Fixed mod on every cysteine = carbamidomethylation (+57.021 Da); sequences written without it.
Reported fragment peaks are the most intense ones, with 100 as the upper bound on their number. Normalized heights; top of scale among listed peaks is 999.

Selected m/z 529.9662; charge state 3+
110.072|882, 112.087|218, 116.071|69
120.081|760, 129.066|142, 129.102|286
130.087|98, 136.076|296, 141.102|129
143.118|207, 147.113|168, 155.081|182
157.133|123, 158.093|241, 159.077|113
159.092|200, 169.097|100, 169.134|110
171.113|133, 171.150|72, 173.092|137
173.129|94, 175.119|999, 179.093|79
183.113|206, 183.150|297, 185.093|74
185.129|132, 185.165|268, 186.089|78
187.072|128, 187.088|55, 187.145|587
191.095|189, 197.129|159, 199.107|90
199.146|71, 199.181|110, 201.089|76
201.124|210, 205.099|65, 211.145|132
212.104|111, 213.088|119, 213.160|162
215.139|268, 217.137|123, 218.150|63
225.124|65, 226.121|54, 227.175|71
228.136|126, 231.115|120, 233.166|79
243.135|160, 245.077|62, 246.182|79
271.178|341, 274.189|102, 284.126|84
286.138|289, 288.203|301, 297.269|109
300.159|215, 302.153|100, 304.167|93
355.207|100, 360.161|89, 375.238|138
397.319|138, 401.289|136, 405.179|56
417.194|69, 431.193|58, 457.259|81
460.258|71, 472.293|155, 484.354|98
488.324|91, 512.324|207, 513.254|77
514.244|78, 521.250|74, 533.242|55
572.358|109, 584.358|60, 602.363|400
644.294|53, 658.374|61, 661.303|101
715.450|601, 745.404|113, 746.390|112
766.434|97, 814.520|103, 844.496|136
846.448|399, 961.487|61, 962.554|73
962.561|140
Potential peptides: {"QFEAGQLVLNISLR": 0.99}
Modifications: none
Molecular formula: C71H118N20O21
Theoretical neutral mass: 1586.8780 Da
Error: -0.8 ppm
Matched intensity: 27%
Cleavages seen: 10 of 13
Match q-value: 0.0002
Residues whose order the peaks leave open: Q1-E3, A4-G5
Marked peaks: 175.119 [y1+] | 288.203 [y2+] | 375.238 [y3+] | 488.324 [y4+] | 602.363 [y5+] | 715.450 [y6+] | 814.520 [y7+] | 405.179 [b3+] | 533.242 [b5+] | 661.303 [b6+] | 158.093 [y1-NH3+] | 271.178 [y2-NH3+] | 584.358 [y5-H2O+] | 112.087 [R-NH3 immonium] | 120.081 [F immonium]

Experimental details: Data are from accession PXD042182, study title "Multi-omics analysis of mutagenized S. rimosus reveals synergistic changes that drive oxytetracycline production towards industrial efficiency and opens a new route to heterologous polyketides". The material is from Streptomyces rimosus subsp. rimosus. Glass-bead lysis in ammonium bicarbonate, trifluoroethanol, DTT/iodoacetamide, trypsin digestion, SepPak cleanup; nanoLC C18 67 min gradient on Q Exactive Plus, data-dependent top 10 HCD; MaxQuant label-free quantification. Conditions of this sample: material: cells. The proteins had been digested by trypsin. The peak lists were processed by MaxQuant, which moves fragments of known charge to their 1+ m/z.